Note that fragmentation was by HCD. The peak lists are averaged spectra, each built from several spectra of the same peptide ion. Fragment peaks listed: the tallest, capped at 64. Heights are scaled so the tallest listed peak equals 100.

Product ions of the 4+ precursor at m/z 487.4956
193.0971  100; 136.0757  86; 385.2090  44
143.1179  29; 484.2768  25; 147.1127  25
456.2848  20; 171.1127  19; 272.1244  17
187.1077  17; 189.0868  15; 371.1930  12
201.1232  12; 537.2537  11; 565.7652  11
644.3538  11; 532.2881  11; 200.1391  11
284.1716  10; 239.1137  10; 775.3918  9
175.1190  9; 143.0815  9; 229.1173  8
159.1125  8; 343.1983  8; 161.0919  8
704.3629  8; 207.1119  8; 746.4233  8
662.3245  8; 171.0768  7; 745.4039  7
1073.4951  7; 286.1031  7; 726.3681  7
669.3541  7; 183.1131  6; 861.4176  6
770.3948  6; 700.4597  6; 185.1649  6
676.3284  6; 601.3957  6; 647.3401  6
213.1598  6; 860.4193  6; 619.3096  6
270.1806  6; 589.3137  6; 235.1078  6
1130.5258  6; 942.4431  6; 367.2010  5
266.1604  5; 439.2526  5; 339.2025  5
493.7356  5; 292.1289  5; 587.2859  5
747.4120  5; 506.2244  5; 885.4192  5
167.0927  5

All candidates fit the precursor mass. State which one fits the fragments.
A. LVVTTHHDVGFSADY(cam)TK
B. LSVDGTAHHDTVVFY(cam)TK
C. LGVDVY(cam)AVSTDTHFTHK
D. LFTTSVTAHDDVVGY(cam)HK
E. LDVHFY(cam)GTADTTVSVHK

Which one? C, LGVDVY(cam)AVSTDTHFTHK. The b and y ions that match come to 4 for A, 2 for B, 15 for C, 4 for D and 3 for E.

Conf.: 99%
Assignments: 136.0757 imm Y, 385.2090 b4, 143.1179 a2, 484.2768 b5, 147.1127 y1, 456.2848 a5, 171.1127 b2, 272.1244 int(GVD), 187.1077 int(VS), 189.0868 int(ST), 371.1930 int(GVDV), 537.2537 y9^2, 532.2881 y4, 284.1716 y2, 239.1137 int(TH), 775.3918 b7, 159.1125 int(VS-CO), 161.0919 int(ST-CO), 704.3629 b6, 171.0768 int(ST-H2O), 1073.4951 y9, 669.3541 y5, 770.3948 y6, 270.1806 b3, 367.2010 b4-H2O, 266.1604 y2-H2O, 493.7356 y8^2, 292.1289 int(Y(cam)A), 747.4120 a7, 506.2244 int(DVY(cam)A), 885.4192 y7